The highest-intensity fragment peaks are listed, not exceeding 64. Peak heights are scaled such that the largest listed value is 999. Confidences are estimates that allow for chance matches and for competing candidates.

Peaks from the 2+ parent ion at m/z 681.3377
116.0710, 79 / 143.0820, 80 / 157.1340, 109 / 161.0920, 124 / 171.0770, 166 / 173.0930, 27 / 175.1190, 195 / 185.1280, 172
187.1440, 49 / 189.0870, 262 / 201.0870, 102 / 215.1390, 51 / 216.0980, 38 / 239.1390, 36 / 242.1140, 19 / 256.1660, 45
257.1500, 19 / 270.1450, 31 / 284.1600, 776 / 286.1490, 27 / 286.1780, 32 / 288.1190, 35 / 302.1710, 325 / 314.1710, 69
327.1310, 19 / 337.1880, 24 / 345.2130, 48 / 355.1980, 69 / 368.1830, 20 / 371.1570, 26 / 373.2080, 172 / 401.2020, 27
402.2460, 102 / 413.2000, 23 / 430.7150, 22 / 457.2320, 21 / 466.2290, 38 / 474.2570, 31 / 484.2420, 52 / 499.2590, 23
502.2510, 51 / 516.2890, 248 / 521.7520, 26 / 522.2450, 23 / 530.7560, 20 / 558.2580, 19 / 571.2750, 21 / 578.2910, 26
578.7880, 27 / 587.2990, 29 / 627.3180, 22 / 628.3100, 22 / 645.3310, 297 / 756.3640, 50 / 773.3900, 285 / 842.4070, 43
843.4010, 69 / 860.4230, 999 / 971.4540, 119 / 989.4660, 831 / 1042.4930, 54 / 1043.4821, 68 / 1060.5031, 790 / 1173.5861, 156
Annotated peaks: 175.12 (y1); 402.25 (y3); 516.29 (y4); 645.33 (y5); 773.39 (y6); 860.42 (y7); 430.72 (y7(2+)); 989.47 (y8); 1060.50 (y9); 530.76 (y9(2+)); 1173.59 (y10); 587.30 (y10(2+)); 189.09 (b2); 302.17 (b3); 373.21 (b4); 502.25 (b5); 286.15 (y2-17); 499.26 (y4-17); 627.32 (y5-18); 628.31 (y5-17); 756.36 (y6-17); 842.41 (y7-18); 843.40 (y7-17); 971.45 (y8-18); 1042.49 (y9-18); 1043.48 (y9-17); 521.75 (y9-18(2+)); 522.25 (y9-17(2+)); 578.29 (y10-18(2+)); 578.79 (y10-17(2+)); 171.08 (b2-18); 284.16 (b3-18); 355.20 (b4-18); 484.24 (b5-18); 571.28 (b6-18); 161.09 (a2); 345.21 (a4); 474.26 (a5); 157.13 (internal LA-28); 173.09 (internal AE-28); 185.13 (internal LA); 187.14 (internal TL-28); 201.09 (internal AE); 215.14 (internal TL); 216.10 (internal SQ); 286.18 (internal TLA); 288.12 (internal AES); 314.17 (internal LAE); 401.20 (internal LAES)
ID: STLAESQENVQR (prob. 0.99)
Precursor error: +1.9 ppm
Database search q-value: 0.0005
From protein: Phasin family domain protein (C7S16_1344, A0AAW9D6K5)
Protein positions: 60-71
Observed mass: 1360.661 Da

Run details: Organisms in this study: Homo sapiens and Burkholderia thailandensis. The sample: extract: total lysate (input); fraction: gel band 9. Cleaved with trypsin. Instrument of acquisition: Q Exactive.